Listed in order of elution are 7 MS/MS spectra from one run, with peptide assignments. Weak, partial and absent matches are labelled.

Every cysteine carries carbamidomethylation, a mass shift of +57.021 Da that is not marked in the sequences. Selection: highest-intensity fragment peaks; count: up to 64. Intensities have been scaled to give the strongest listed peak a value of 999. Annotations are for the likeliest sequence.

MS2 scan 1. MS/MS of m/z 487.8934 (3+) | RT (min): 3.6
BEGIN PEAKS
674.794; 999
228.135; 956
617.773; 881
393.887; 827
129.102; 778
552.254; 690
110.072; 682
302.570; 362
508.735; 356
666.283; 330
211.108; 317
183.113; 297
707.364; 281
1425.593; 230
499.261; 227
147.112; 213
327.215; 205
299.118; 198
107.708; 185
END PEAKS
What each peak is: 147.112 (y1 +K), 499.261 (y4 +SHQ), 707.364 (y6 +HA), 508.735 (y9++ +HGD), 552.254 (y10++ +S), 617.773 (y11++ +M), 674.794 (y12++ +N), 228.135 (b2 +LN), 129.102 (y1-H2O), 666.283 (y12-NH3++), 211.108 (b2-NH3), 110.072 (imm(H))
Best hit: LNMSHGDHASHQK - 0.99

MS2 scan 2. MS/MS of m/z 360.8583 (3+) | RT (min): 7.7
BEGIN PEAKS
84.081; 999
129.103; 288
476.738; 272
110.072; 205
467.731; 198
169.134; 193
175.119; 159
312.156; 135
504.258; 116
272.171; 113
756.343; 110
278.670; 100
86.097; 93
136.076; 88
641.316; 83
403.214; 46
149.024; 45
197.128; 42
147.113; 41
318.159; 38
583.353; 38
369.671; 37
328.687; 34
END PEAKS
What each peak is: 175.119 (y1 +R), 272.171 (y2 +P), 403.214 (y3 +M), 504.258 (y4 +T), 641.316 (y5 +H), 756.343 (y6 +D), 476.738 (y8++ +PV), 318.159 (y8+++), 312.156 (y5-H2O++), 369.671 (y6-H2O++), 467.731 (y8-H2O++), 169.134 (internal PV-CO), 197.128 (internal PV), 84.081 (imm(K-NH3)), 110.072 (imm(H))
Best hit: KPVDHTMPR - 0.99

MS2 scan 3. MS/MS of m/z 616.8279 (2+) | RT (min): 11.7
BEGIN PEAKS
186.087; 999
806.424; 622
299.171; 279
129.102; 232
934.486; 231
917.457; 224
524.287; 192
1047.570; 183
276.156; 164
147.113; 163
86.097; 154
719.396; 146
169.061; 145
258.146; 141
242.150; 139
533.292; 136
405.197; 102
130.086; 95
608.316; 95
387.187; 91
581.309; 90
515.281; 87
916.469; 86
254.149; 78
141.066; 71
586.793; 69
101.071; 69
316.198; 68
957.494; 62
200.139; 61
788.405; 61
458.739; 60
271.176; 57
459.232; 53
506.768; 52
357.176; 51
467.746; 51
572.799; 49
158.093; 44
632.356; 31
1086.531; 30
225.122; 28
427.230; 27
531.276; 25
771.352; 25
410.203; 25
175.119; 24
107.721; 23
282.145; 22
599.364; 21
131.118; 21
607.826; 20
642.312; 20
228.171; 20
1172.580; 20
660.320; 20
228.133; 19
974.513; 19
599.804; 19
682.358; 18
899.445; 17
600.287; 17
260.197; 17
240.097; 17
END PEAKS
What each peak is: none made
Best hit: unidentified

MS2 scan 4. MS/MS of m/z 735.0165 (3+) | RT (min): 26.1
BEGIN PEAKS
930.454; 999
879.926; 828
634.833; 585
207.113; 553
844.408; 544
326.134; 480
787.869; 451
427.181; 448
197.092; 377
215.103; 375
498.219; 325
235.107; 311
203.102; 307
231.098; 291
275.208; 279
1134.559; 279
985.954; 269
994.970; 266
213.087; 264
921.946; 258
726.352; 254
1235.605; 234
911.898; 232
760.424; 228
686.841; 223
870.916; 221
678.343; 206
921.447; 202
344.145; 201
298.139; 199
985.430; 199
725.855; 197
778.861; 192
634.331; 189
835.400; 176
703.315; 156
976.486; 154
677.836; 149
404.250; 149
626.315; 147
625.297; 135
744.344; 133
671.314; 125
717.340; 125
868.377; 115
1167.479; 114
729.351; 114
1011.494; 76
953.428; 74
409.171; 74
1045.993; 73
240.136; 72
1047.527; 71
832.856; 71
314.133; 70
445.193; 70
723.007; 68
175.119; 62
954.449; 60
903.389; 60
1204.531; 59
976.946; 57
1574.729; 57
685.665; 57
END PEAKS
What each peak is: none made
Best hit: none found

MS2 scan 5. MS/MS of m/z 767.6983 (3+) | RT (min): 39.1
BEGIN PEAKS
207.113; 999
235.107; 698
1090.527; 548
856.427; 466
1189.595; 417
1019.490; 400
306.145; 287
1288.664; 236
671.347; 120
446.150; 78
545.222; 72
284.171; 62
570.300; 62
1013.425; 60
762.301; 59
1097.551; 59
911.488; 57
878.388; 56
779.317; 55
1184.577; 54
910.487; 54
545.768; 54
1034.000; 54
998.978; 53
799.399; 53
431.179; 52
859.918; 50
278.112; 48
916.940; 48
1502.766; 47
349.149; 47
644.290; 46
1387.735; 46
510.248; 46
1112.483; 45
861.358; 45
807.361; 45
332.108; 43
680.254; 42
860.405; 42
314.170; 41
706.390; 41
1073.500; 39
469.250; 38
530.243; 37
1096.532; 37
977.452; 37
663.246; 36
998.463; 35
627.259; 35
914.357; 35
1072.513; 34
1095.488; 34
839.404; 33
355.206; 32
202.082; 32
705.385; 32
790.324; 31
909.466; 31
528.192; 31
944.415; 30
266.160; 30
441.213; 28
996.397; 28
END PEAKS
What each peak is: none made
Best hit: unknown

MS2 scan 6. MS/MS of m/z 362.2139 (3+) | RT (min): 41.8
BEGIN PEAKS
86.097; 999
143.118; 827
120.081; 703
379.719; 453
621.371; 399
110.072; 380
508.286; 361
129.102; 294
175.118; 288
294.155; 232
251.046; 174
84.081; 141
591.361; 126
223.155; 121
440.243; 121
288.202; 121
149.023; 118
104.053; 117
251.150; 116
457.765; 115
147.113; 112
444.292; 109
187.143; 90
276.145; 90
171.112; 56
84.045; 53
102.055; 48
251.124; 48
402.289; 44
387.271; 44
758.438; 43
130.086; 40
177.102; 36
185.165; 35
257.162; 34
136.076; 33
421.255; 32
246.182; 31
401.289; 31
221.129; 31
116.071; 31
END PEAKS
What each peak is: 175.118 (y1 +R), 421.255 (y3 +FV), 508.286 (y4 +S), 621.371 (y5 +I), 379.719 (y6++ +H), 457.765 (y8++ +GV), 171.112 (b2 +GL), 257.162 (y2-NH3), 143.118 (a2), 223.155 (internal HI-CO), 251.150 (internal HI), 294.155 (internal GVH), 86.097 (imm(L/I)), 110.072 (imm(H)), 120.081 (imm(F))
Best hit: GLGVHISFVR - 0.95

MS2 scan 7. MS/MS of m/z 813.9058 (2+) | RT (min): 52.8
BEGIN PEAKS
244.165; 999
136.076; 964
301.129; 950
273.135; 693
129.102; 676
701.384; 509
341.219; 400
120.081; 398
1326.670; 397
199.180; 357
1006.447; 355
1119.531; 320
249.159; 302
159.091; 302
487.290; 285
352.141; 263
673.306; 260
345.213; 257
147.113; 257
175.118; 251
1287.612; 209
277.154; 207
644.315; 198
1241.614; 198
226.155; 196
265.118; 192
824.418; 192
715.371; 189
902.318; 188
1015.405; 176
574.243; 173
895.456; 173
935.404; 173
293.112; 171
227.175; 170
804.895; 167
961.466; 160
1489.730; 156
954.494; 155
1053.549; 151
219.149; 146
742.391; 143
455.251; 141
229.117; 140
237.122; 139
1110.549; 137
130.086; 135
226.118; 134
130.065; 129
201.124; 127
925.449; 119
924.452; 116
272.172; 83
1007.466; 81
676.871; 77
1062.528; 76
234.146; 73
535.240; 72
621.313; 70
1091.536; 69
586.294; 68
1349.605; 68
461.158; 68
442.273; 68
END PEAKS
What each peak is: none made
Best hit: unidentified

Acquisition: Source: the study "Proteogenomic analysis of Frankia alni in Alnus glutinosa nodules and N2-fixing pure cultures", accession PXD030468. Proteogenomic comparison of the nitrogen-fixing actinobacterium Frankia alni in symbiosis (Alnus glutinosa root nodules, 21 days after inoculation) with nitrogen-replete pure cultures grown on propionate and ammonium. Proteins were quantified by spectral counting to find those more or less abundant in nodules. The sample: organism: Frankia alni; strain: ACN14a. Proteins were proteolysed with trypsin. Note that the instrument was Q Exactive HF.